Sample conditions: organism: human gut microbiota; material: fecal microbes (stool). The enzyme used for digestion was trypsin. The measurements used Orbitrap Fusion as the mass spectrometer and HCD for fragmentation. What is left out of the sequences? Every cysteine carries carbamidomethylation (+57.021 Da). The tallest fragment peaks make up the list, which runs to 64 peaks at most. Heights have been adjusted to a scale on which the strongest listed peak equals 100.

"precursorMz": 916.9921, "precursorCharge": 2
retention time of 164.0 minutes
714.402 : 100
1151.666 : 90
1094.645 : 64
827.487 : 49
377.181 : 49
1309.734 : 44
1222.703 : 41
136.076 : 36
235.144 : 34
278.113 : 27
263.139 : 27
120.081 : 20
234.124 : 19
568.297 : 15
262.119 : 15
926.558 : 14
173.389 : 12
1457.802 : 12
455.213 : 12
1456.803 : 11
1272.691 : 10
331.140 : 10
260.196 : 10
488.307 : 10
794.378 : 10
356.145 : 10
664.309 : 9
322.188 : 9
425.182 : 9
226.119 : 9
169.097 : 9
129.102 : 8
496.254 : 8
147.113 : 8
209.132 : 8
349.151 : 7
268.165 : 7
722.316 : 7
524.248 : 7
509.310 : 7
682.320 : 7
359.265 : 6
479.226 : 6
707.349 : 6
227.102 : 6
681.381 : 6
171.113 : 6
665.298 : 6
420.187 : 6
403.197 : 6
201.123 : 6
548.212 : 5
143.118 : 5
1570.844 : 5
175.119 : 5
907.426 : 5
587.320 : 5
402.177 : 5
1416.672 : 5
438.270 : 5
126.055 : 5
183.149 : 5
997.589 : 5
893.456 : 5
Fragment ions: 147.113 is y1 +K | 260.196 is y2 +L | 359.265 is y3 +V | 488.307 is y4 +E | 714.402 is y6 +PE | 827.487 is y7 +L | 926.558 is y8 +V | 997.589 is y9 +A | 1094.645 is y10 +P | 1151.666 is y11 +G | 1222.703 is y12 +A | 1309.734 is y13 +S | 1456.803 is y14 +F | 1570.844 is y15 +N | 263.139 is b2 +VY | 377.181 is b3 +N | 524.248 is b4 +F | 682.320 is b6 +SA | 907.426 is b9 +GPA | 129.102 is y1-H2O | 664.309 is b6-H2O | 665.298 is b6-NH3 | 722.316 is b7-NH3 | 235.144 is a2 | 496.254 is a4 | 143.118 is internal AV-CO | 169.097 is internal PA | 171.113 is internal AV | 226.119 is internal AGP | 227.102 is internal PE | 234.124 is internal NF-CO | 262.119 is internal NF | 268.165 is internal PAV | 278.113 is internal YN | 331.140 is internal NFS-H2O | 349.151 is internal NFS | 356.145 is internal PEE | 420.187 is internal NFSA | 425.182 is internal YNF | 455.213 is internal PEEV | 568.297 is internal PEEVL | 120.081 is immonium F | 136.076 is immonium Y | 1457.802 is y14 iso1
First choice: VYNFSAGPAVLPEEVLK [0.99]
PTMs: none
Elemental formula: C86H133N19O25
Calculated monoisotopic mass: 1831.9720 Da
Bonds covered: 14 of 16
Measured neutral mass: 1831.970 Da
Residues whose order the peaks leave open: V1-Y2, P12-E13